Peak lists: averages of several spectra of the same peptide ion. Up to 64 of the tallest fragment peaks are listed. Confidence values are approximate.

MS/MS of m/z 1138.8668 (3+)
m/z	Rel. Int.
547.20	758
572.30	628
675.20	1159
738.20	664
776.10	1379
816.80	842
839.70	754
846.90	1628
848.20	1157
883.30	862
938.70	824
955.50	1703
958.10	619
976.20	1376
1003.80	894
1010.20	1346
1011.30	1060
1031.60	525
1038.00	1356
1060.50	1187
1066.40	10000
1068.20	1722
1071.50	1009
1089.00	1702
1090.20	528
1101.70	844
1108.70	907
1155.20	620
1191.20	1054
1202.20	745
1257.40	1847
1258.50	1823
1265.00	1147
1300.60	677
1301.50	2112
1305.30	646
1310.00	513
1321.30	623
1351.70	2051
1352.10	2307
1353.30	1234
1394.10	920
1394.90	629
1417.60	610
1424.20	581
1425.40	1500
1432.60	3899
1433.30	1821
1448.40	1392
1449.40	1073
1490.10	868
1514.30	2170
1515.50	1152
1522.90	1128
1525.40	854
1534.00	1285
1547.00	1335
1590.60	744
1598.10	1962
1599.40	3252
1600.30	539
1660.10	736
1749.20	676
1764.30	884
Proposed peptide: AFPAYYTSHVQEEQSEVEETIEATKAEEAK
Match confidence: good
Elemental formula: C149H224N36O56; Bond coverage: 10 of 29; Source protein: Neurofilament light polypeptide (Nefl, P19527); Protein positions: 439-468; Residues the ladder does not order: A1-A4, T7-S8, H9-V17, E18-I21, E22-A23, A26-E28, A29-K30
Fragment annotation:
547.20	y5
675.20	y6
776.10	y7
958.10	y9-H2O
976.20	y9
1010.20	y26 3+ or a9
1257.40	y22 2+
1301.50	y12-H2O or y23 2+
1351.70	y24 2+
1425.40	b25-H2O 2+
1433.30	y25 2+
1448.40	y13
1449.40	y13 isotope
1514.30	y26 2+
1525.40	b27-H2O 2+
1599.40	b28 2+

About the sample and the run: Sample organism: Rattus norvegicus. The data were collected using CID fragmentation. MS2 resolution: low (0.5 m/z tolerance).